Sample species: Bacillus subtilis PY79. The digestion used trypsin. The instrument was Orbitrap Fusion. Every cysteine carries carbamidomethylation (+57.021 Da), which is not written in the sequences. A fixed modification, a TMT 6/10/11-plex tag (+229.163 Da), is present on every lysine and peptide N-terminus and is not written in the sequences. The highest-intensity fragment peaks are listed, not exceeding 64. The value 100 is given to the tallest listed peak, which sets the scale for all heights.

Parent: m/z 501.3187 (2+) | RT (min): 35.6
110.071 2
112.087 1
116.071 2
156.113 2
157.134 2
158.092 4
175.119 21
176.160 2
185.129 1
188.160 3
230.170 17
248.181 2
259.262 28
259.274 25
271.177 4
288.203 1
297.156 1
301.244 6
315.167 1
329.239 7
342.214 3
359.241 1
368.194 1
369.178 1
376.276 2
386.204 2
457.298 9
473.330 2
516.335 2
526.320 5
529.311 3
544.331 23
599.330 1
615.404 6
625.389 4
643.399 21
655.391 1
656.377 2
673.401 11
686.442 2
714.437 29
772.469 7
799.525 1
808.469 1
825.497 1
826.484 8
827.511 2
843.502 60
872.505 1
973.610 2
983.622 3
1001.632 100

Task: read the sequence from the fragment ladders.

Charge 2+ and m/z 501.3187 put the neutral mass of the precursor at 1000.623 Da.

Series: y; read from: C-terminus; start: water plus a proton (19.018):
y1 175.119: +156.101 = R
y2 288.203: +113.084 = L/I
y3 359.241: +71.038 = A
y? 673.401: +314.160 = a gap (residues unknown)
From: last y ion; to: whole peptide (MH+); difference: 328.23 = V with the terminal +229.16

b series from the N-terminal end, starting value H+ (1.007):
b1 329.239: +328.232 = V with the terminal +229.16
b2 457.298: +128.059 = Q
b3 544.331: +87.033 = S
b4 643.399: +99.068 = V
b5 714.437: +71.038 = A
Step from the last b ion to MH+ less water: 269.18 = tentatively L/I + R, order unknown

The match is the peptide VQSVALR. Its calculated mass is 1000.623 Da. The masses do not tell L from I, so that choice is not read from the ladders.

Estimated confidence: 99%
Matched peaks: 112.087: imm R-NH3, 158.092: y1-NH3, 175.119: y1, 230.170: cleaved tag, 271.177: y2-NH3, 288.203: y2, 297.156: int QSV-H2O, 301.244: a1, 315.167: int QSV, 329.239: b1, 342.214: y3-NH3, 359.241: y3, 386.204: int QSVA, 457.298: b2, 516.335: a3, 526.320: b3-H2O, 544.331: b3, 615.404: a4, 625.389: b4-H2O, 643.399: b4, 655.391: y6-H2O, 656.377: y6-NH3, 673.401: y6, 686.442: a5, 714.437: b5, 1001.632: prec